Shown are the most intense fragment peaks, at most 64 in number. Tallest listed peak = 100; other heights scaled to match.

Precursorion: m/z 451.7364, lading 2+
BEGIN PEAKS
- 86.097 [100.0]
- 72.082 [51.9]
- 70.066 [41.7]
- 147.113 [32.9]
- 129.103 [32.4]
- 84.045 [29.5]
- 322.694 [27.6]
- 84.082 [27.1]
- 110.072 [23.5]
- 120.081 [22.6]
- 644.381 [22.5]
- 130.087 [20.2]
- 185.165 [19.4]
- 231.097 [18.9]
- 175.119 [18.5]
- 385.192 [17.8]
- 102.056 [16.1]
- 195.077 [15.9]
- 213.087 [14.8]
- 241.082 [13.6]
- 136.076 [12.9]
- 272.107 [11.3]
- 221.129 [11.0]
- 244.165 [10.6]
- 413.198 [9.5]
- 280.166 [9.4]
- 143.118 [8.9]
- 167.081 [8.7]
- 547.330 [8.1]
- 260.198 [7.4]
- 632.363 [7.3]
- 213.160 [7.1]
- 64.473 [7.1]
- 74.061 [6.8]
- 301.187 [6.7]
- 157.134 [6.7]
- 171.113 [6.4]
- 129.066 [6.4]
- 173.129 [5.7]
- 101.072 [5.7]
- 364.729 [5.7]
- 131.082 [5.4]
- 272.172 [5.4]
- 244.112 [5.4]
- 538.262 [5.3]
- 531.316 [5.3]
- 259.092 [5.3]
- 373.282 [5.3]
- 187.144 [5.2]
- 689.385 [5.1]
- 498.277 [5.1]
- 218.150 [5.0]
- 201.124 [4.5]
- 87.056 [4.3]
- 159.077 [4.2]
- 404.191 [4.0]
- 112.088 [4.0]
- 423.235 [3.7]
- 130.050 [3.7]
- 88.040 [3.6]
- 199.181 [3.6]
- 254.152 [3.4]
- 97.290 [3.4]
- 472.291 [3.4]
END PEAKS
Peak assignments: y1 147.11, y2 260.20, y3 373.28, y4 547.33, y5 644.38, y5^2 322.69, b2 259.09, y1-H2O 129.10, y1-NH3 130.09, b2-H2O 241.08, a1 102.06, a2 231.10, internal-PC[Propionamide]L 385.19, internal-PC[Propionamide]LL 498.28, immonium P 70.07, immonium E-H2O 84.05, immonium K-NH3 84.08, immonium L/I 86.10
Best hit: EEPC[Propionamide]LLK
Posterior probability: 99%
Not ruled out: n/a
Monoisotopic mass: 901.4579 Da
Explained intensity: 51%
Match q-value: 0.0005
Observed mass: 901.458 Da
Residues whose order the peaks leave open: none

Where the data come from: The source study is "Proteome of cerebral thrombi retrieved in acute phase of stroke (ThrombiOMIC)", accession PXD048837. The sample was obtained from Homo sapiens. Experimental condition: material: cerebral thrombus; clinical group: acute ischemic stroke with large vessel occlusion; treatment: mechanical thrombectomy; extract: gel portion 130-40 kDa, in-gel tryptic digest. The protease here was trypsin. MS instrument: Q Exactive | fragmentation: HCD.